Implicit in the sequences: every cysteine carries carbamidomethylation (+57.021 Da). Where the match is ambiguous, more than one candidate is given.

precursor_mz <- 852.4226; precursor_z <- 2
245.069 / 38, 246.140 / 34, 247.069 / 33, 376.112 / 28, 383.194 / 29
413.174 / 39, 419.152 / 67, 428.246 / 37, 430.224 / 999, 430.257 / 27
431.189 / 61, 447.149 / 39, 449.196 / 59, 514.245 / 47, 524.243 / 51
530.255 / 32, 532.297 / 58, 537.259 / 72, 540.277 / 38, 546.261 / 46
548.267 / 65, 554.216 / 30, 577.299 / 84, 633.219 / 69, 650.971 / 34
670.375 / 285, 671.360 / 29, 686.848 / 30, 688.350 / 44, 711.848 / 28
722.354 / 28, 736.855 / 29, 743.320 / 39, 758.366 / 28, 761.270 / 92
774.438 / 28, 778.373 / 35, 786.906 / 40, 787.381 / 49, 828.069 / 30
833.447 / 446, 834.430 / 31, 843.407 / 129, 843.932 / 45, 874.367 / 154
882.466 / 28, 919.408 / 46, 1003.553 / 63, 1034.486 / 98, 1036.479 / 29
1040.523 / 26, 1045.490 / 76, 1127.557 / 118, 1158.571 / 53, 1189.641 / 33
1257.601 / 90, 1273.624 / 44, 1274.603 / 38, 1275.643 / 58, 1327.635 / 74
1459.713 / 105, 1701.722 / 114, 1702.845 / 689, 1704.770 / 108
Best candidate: ELIKGEPDASSFPSGGL
Confidence: moderate
Identified fragments:
245.069 / 38 = unassigned, 246.140 / 34 = unassigned, 247.069 / 33 = unassigned, 376.112 / 28 = unassigned, 383.194 / 29 = unassigned
413.174 / 39 = unassigned, 419.152 / 67 = unassigned, 428.246 / 37 = int. IKGE, 430.224 / 999 = y5, 430.257 / 27 = unassigned
431.189 / 61 = unassigned, 447.149 / 39 = unassigned, 449.196 / 59 = unassigned, 514.245 / 47 = unassigned, 524.243 / 51 = unassigned
530.255 / 32 = unassigned, 532.297 / 58 = unassigned, 537.259 / 72 = unassigned, 540.277 / 38 = unassigned, 546.261 / 46 = unassigned
548.267 / 65 = unassigned, 554.216 / 30 = unassigned, 577.299 / 84 = y6, 633.219 / 69 = unassigned, 650.971 / 34 = unassigned
670.375 / 285 = b6, 671.360 / 29 = unassigned, 686.848 / 30 = unassigned, 688.350 / 44 = unassigned, 711.848 / 28 = unassigned
722.354 / 28 = y15-H2O^2+, 736.855 / 29 = unassigned, 743.320 / 39 = unassigned, 758.366 / 28 = b15^2+, 761.270 / 92 = unassigned
774.438 / 28 = unassigned, 778.373 / 35 = b16-NH3^2+, 786.906 / 40 = unassigned, 787.381 / 49 = unassigned, 828.069 / 30 = unassigned
833.447 / 446 = unassigned, 834.430 / 31 = unassigned, 843.407 / 129 = prec-H2O^2+, 843.932 / 45 = unassigned, 874.367 / 154 = unassigned
882.466 / 28 = b8, 919.408 / 46 = y10-H2O, 1003.553 / 63 = unassigned, 1034.486 / 98 = y11, 1036.479 / 29 = unassigned
1040.523 / 26 = b10, 1045.490 / 76 = unassigned, 1127.557 / 118 = b11, 1158.571 / 53 = unassigned, 1189.641 / 33 = unassigned
1257.601 / 90 = b12-NH3, 1273.624 / 44 = unassigned, 1274.603 / 38 = b12, 1275.643 / 58 = unassigned, 1327.635 / 74 = unassigned
1459.713 / 105 = unassigned, 1701.722 / 114 = unassigned, 1702.845 / 689 = unassigned, 1704.770 / 108 = unassigned

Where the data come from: The digestion used trypsin.